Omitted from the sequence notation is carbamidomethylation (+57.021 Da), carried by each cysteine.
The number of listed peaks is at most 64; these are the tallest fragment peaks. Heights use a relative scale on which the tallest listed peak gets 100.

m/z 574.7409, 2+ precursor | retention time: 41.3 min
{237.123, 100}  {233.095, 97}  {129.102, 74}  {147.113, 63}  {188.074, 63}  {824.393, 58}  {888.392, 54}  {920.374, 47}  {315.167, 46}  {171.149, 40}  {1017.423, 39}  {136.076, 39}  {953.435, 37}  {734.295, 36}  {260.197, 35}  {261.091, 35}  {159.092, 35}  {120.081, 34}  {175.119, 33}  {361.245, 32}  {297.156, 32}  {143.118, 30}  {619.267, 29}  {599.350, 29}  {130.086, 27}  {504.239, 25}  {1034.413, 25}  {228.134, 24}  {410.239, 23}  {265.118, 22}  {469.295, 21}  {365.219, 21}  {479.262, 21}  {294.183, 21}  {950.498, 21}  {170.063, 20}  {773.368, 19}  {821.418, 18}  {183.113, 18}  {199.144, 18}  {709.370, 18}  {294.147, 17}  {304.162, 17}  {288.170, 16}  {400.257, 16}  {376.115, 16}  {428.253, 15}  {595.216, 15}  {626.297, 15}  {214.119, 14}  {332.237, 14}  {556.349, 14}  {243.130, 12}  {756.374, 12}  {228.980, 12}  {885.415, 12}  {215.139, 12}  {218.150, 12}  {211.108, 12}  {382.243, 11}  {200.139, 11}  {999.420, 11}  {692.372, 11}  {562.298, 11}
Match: MEDFM[Oxidation]NAFK - 0.99
PTMs: oxidation on M5 | Molecular formula: C50H73N11O16S2 | Precursor mass error: -0.5 ppm | Intensity explained: 35% | Bond coverage: 7 of 8
Ion assignments: 120.081 = immonium F, 129.102 = y1-H2O, 130.086 = y1-NH3, 147.113 = y1, 233.095 = a2, 261.091 = b2, 294.183 = y2, 365.219 = y3, 376.115 = b3, 479.262 = y4, 562.298 = y5-CH4SO, 626.297 = y5, 709.370 = y6-CH4SO, 773.368 = y6, 824.393 = y7-CH4SO, 888.392 = y7, 953.435 = y8-CH4SO, 999.420 = y8-H2O

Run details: Recorded for this sample: organism: Metallosphaera javensis and Candidatus Micrarchaeota ARM-1; material: whole cells; treatment: co-culture with symbiont ARM-1. Proteins were digested with trypsin. MS/MS on Orbitrap Exploris 480, fragmentation by HCD.